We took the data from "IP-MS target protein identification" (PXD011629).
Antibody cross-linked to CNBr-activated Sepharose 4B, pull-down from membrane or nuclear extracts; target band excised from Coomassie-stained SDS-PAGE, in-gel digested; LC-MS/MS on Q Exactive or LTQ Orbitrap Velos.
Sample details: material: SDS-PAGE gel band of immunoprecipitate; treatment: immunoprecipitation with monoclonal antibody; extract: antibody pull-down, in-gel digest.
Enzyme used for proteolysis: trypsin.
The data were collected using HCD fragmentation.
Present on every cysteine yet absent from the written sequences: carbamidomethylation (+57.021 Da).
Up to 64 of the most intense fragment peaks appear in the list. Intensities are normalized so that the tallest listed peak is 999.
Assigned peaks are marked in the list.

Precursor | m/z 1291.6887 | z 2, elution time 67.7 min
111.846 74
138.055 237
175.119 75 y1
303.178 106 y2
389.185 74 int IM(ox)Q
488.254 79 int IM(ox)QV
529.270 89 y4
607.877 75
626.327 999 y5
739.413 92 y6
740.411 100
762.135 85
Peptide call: AALIM(ox)QVLQLTADQIAM(ox)LPPEQR (confidence 0.60)
Measured neutral mass: 2581.363 Da